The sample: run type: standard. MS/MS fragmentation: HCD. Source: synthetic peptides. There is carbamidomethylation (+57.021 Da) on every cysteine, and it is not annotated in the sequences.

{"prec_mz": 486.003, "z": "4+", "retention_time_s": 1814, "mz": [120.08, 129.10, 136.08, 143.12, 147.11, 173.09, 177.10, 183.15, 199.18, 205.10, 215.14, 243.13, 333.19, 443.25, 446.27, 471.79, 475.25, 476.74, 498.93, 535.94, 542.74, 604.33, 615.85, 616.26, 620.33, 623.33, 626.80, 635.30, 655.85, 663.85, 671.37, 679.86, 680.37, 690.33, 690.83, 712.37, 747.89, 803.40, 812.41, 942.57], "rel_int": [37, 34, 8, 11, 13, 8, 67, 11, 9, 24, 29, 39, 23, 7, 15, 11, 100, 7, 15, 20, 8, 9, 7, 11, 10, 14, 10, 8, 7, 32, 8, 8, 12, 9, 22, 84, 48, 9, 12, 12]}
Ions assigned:
mz,ion
147.11,y1
604.33,y5
942.57,y8
471.79,y8^2
620.33,y10^2
663.85,y11^2
712.37,y12^2
475.25,y12^3
747.89,y13^2
498.93,y13^3
812.41,y14^2
205.10,b2
129.10,y1-H2O
803.40,y14-H2O^2
177.10,a2
215.14,int TI
243.13,int LE
120.08,imm. F
Candidates, best first:
- GFLEAPSCHPIKTINEK	99%
Monoisotopic mass: 1939.9826 Da; Intensity explained: 71%; Observed mass: 1939.983 Da; Order taken from the database: G1-F2, C8-H9, P10-K12, T13-E16